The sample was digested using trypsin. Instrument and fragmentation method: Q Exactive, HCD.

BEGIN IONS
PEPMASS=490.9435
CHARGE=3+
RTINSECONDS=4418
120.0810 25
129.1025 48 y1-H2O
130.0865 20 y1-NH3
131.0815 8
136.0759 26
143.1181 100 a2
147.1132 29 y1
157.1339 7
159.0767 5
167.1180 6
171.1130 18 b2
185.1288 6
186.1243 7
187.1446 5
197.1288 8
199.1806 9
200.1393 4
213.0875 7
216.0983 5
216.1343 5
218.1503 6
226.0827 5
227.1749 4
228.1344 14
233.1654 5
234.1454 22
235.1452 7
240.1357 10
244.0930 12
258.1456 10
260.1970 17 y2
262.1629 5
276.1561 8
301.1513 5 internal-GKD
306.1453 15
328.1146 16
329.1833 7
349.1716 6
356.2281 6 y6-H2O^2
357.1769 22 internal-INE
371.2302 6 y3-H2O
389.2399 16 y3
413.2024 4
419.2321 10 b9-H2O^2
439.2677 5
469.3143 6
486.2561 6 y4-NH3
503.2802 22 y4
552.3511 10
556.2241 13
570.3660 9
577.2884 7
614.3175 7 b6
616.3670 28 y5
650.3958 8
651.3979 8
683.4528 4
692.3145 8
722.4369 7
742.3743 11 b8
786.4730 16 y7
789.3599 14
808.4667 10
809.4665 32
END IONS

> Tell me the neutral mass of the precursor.
1469.809 Da. Working: subtract the proton mass 1.00728 from the m/z, then multiply by 3.

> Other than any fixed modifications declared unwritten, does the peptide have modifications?
The answer is no.

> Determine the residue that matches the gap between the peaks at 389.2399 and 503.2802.
Delta = 114.0403; match: asparagine (N) (residue mass 114.0429).

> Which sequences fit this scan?
IGKDEAAGLINEIK (99%)

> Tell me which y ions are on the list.
y1, y2, y3, y4, y5 and y7.

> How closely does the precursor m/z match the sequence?
Using the theoretical m/z of 490.9436, one obtains an error of -0.2 ppm.

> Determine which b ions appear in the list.
b2, b6 and b8.